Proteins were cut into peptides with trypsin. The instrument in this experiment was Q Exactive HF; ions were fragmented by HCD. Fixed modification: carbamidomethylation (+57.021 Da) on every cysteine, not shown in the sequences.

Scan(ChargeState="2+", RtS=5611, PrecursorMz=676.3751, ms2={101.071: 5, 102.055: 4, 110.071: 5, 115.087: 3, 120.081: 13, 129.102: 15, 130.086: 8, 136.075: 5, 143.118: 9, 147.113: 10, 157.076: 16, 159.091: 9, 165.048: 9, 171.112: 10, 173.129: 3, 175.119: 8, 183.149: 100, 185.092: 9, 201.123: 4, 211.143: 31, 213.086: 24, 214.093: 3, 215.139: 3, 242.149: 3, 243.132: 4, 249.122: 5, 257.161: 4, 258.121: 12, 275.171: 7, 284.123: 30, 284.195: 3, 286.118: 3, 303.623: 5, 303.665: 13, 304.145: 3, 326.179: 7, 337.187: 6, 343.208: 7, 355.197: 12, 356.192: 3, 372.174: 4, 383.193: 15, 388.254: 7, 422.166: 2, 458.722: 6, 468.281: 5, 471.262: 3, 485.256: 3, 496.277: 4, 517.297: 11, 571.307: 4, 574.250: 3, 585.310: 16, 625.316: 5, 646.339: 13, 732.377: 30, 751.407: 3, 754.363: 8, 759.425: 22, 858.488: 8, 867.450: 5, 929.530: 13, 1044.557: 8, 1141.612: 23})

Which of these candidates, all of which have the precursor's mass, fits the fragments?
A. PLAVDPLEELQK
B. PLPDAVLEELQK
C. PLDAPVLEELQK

B, sequence PLPDAVLEELQK.

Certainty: firm
Fragment annotation:
ion	m/z
y1	147.11
y2	275.17
y3	388.25
y4	517.30
y5	646.34
y6	759.43
y7	858.49
y8	929.53
y9	1044.56
y10	1141.61
y10^2+	571.31
b2	211.14
y1-18	129.10
y1-17	130.09
y2-18	257.16
a2	183.15
int. AV-28	143.12
int. AV	171.11
int. PD-28	185.09
int. PD	213.09
int. LE-28	215.14
int. LQ	242.15
int. LE	243.13
int. PDA	284.12
int. AVL	284.20
int. LEE	372.17
int. PDAV	383.19
int. LEEL	485.26
int. PDAVL	496.28
int. PDAVLE	625.32
Imm-Q	101.07
Imm-E	102.06